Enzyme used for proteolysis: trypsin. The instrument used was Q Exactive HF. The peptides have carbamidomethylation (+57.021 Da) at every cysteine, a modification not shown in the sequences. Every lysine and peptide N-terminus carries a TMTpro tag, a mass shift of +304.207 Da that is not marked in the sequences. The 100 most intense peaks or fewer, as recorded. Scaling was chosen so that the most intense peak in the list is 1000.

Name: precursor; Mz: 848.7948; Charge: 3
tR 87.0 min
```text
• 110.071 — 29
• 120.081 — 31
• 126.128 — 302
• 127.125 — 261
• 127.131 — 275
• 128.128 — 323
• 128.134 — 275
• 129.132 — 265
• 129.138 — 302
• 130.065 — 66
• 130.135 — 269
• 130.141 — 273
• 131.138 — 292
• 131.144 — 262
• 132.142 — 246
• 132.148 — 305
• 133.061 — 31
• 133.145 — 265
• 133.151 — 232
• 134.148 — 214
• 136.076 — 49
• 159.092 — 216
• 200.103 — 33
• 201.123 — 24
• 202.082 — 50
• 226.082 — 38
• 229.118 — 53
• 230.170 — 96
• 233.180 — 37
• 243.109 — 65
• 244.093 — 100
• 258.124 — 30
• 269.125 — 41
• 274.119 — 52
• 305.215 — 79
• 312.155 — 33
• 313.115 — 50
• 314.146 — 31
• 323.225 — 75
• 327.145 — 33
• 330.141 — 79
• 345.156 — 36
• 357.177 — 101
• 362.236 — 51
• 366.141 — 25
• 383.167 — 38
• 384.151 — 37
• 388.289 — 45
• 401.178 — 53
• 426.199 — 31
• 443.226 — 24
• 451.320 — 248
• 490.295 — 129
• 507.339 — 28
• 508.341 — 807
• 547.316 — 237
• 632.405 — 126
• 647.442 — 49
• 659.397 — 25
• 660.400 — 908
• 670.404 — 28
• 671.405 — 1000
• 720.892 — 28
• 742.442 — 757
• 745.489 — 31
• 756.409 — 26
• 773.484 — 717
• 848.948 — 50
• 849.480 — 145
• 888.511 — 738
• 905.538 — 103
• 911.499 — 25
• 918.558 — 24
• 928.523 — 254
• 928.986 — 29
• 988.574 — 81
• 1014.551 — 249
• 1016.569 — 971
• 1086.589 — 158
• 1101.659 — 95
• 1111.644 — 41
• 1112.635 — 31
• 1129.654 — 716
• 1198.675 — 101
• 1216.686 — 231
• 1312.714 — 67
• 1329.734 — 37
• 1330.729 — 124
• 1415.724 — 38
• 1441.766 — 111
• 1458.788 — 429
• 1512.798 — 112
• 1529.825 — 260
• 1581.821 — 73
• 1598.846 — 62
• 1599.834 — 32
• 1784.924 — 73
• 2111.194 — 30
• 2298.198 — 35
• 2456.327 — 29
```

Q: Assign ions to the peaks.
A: 451.320 (y1), 508.341 (y2), 671.405 (y3), 742.442 (y4), 928.523 (y5), 1086.589 (y7), 1415.724 (y10), 362.236 (b1), 490.295 (b2), 547.316 (b3), 660.400 (b4), 773.484 (b5), 888.511 (b6), 1016.569 (b7), 1129.654 (b8), 1216.686 (b9), 1330.729 (b10), 1458.788 (b11), 1529.825 (b12), 911.499 (y5-NH3), 1111.644 (b8-H2O), 1198.675 (b9-H2O), 1312.714 (b10-H2O), 1441.766 (b11-NH3), 1512.798 (b12-NH3), 1598.846 (b13-H2O), 1784.924 (b14-H2O), 632.405 (a4), 745.489 (a5), 988.574 (a7), 1101.659 (a8), 200.103 (int. QA), 201.123 (int. IS), 202.082 (int. SN), 229.118 (int. LD), 243.109 (int. NQ), 244.093 (int. DQ), 258.124 (int. WA), 274.119 (int. SW), 314.146 (int. NQA), 327.145 (int. ASW-H2O), 330.141 (int. SNQ), 345.156 (int. ASW), 357.177 (int. LDQ), 401.178 (int. SNQA), 443.226 (int. QISN), 136.076 (imm(Y)), 159.092 (imm(W)), 305.215 (cleaved tag), 126.128 (tag reporter), 127.125 (tag reporter), 127.131 (tag reporter), 128.128 (tag reporter), 128.134 (tag reporter), 129.132 (tag reporter), 129.138 (tag reporter), 130.135 (tag reporter), 130.141 (tag reporter), 131.138 (tag reporter), 131.144 (tag reporter), 132.142 (tag reporter), 132.148 (tag reporter), 133.145 (tag reporter), 133.151 (tag reporter), 134.148 (tag reporter)

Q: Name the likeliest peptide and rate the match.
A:
1. GQGLLDQISNQASWAYGK (very high, 99%)

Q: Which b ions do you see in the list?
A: b1, b2, b3, b4, b5, b6, b7, b8, b9, b10, b11 and b12.

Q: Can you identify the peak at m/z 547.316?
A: The peak at m/z 547.316 comes from b3, that is, the first 3 residues (GQG), charge 1+.